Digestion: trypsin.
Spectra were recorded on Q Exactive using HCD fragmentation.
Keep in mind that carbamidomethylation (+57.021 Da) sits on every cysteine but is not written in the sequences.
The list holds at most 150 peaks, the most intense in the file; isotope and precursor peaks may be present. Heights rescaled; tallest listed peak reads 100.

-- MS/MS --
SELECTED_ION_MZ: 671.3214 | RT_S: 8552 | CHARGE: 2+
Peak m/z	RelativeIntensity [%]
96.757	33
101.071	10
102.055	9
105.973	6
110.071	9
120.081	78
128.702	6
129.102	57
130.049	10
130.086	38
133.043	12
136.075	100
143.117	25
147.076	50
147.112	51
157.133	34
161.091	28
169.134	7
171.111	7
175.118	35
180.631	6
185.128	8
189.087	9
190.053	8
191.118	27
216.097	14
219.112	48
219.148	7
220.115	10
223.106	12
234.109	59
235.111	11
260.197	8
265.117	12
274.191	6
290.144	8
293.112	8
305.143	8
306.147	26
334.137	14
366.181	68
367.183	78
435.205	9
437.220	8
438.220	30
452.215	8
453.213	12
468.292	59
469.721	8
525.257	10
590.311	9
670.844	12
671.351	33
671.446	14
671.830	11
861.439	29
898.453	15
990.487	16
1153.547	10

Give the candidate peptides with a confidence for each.
TSYECLQEAIK (confident, 99%)

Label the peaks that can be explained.
147.112 y(1) | 260.197 y(2) | 861.439 y(7) | 990.487 y(8) | 1153.547 y(9) | 189.087 b(2) | 129.102 y(1)-H2O | 130.086 y(1)-NH3 | 334.137 b(3)-H2O | 161.091 a(2) | 101.071 imm. Q | 102.055 imm. E | 133.043 imm. C(cam) | 136.075 imm. Y

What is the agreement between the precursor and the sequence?
Theoretical m/z 671.3214; mass error 0.0 ppm.